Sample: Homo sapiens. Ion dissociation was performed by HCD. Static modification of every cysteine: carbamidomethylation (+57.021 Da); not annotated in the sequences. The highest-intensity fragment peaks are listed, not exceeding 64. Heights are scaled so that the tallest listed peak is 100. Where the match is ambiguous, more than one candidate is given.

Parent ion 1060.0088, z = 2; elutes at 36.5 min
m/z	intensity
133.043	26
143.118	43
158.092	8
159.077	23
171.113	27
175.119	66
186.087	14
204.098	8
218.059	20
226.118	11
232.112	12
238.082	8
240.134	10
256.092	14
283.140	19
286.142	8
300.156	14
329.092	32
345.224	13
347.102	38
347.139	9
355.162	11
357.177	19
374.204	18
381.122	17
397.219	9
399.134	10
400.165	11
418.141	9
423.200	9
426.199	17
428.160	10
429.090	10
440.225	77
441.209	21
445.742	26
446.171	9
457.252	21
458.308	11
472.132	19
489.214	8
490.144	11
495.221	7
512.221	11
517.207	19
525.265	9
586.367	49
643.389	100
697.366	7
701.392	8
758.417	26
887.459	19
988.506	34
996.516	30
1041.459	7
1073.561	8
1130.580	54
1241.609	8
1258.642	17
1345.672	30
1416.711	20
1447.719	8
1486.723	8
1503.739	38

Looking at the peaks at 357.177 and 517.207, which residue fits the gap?
The difference is 160.030, which corresponds to cysteine (C) with carbamidomethylation, residue mass 160.031.

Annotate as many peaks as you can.
imm C(cam) (133.043); a2 (143.118); internal GQ-CO (158.092); internal SA (159.077); b2 (171.113); internal GQ (186.087); internal GC (218.059); internal VEG (286.142); b3 (300.156); internal EGC-H2O (329.092); y3 (345.224); internal EGC (347.102); internal CVS (347.139); b4 (357.177); internal VEGC (446.171); y4 (458.308); a5 (489.214); b5 (517.207); y5 (586.367); y6 (643.389); y7 (758.417); y8 (887.459); y9 (988.506); y11 (1130.580); y12-NH3 (1241.609); y12 (1258.642); y13 (1345.672); y14 (1416.711); y15-NH3 (1486.723); y15 (1503.739)

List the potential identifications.
AVEGCVSASQAATEDGQLLRG [0.99]

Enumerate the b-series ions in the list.
b2, b3, b4 and b5.

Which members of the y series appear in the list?
y3, y4, y5, y6, y7, y8, y9, y11, y12, y13, y14 and y15.